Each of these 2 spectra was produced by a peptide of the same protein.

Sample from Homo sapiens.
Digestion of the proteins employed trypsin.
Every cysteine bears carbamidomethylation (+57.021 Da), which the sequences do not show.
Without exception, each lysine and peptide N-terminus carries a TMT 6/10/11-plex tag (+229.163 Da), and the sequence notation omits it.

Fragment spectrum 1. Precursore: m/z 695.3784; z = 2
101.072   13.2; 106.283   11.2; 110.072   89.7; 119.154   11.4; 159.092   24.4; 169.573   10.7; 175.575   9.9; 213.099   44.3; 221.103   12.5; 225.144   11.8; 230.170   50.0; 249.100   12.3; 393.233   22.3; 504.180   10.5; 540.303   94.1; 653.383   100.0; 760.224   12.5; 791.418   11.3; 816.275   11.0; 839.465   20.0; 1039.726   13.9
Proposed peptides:
1. YFLWPLQHG, 99%
Explained peaks: 213.099 is y2, 393.233 is b1, 540.303 is b2, 653.383 is b3, 839.465 is b4, 101.072 is immonium Q, 110.072 is immonium H, 159.092 is immonium W, 230.170 is intact tag

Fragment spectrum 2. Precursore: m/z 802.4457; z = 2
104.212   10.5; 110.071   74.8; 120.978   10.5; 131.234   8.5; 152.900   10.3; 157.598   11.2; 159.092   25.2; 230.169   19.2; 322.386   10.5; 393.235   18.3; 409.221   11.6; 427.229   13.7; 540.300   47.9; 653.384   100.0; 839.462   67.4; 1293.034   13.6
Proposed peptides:
1. YFLWPLQHGTL, 99%
Explained peaks: 427.229 is y4, 393.235 is b1, 540.300 is b2, 653.384 is b3, 839.462 is b4, 409.221 is y4-H2O, 110.071 is immonium H, 159.092 is immonium W, 230.169 is intact tag

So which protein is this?
Ribosyldihydronicotinamide dehydrogenase [quinone] (NQO2, P16083).

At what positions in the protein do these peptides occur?
YFLWPLQHG (167-175), YFLWPLQHGTL (167-177).

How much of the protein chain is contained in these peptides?
The covered part amounts to 11 of 231 residues (5%).